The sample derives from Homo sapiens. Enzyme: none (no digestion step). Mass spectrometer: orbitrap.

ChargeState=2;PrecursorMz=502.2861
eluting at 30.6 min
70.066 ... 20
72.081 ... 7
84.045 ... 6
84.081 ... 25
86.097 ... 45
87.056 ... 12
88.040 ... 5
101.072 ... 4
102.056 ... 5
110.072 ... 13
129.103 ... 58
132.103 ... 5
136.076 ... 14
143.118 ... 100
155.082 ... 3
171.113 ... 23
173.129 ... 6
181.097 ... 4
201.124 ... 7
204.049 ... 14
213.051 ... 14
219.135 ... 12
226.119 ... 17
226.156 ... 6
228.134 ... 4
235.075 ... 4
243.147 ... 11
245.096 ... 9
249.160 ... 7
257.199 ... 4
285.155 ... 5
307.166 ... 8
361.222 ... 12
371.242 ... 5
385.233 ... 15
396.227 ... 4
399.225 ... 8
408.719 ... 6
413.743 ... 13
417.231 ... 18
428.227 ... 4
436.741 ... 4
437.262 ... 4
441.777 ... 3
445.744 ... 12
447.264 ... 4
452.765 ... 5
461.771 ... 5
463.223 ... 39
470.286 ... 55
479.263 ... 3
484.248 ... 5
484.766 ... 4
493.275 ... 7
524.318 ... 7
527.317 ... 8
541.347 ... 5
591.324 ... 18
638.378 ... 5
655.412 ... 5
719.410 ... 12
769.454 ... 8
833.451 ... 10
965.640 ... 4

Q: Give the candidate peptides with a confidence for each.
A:
  GLNKKPM(ox)SL: 0.99

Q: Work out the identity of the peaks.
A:
  70.066 P immonium
  84.081 K-NH3 immonium
  86.097 L/I immonium
  87.056 N immonium
  132.103 y1+
  143.118 a2+
  171.113 b2+
  201.124 y2-H2O+
  219.135 y2+
  226.156 internal KP
  228.134 internal LN
  235.075 internal M(ox)S
  243.147 internal NK
  245.096 internal PM(ox)
  257.199 internal KK
  285.155 b3+
  371.242 internal NKK
  385.233 y7-CH4SO++
  396.227 b4-NH3+
  399.225 y4-CH4SO+
  408.719 y7-NH3++
  417.231 y7++
  428.227 b8-NH3++
  436.741 b8++
  463.223 y4+
  470.286 prec-CH4SO++
  493.275 prec-H2O++
  524.318 b5-NH3+
  527.317 y5-CH4SO+
  541.347 b5+
  591.324 y5+
  655.412 y6-CH4SO+
  719.410 y6+
  769.454 y7-CH4SO+
  833.451 y7+

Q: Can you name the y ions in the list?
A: y1, y2, y4, y5, y6 and y7.

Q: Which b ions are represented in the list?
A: b2, b3, b5 and b8.